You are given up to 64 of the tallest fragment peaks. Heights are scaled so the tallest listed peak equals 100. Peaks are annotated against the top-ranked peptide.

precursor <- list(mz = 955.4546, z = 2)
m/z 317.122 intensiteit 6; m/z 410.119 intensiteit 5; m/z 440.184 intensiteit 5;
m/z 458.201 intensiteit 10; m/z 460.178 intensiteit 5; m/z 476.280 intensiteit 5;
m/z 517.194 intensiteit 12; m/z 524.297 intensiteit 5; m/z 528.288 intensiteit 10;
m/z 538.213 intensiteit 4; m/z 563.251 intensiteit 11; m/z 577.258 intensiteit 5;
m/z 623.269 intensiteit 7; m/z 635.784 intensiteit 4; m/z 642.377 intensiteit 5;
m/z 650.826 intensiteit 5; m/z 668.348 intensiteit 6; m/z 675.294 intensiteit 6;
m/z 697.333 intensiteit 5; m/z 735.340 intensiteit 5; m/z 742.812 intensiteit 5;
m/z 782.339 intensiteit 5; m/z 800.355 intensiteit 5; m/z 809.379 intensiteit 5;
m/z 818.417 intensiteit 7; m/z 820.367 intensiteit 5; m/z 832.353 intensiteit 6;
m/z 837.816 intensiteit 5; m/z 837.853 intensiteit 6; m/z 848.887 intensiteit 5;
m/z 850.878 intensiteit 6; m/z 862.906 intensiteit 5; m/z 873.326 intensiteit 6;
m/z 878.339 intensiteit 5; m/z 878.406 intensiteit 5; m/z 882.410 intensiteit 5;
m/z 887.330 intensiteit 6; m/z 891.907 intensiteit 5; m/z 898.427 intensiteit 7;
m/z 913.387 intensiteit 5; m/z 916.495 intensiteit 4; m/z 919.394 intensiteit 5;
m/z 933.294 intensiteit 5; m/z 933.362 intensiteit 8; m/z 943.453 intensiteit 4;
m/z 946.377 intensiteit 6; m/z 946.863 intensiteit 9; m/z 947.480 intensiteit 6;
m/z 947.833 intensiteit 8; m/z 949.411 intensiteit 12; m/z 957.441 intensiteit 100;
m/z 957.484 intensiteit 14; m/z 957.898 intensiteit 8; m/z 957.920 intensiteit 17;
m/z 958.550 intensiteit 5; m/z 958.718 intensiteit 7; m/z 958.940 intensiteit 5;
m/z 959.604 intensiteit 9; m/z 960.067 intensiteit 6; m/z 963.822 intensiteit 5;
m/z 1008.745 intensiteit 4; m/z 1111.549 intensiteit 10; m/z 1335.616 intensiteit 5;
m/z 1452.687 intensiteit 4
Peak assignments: b4+ (458.201), y4+ (528.288), b16++ (882.410), b8+ (898.427)
Best candidate: PISC[Carbamidomethyl]GHFVGPGC[Carbamidomethyl]LPHFK
Confidence in the match: toss-up
Neutral mass: 1908.895 Da

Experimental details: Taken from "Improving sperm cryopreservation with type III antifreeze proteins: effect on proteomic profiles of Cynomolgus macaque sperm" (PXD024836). The protein sample was treated with trypsin for digestion. Instrument | timsTOF Pro.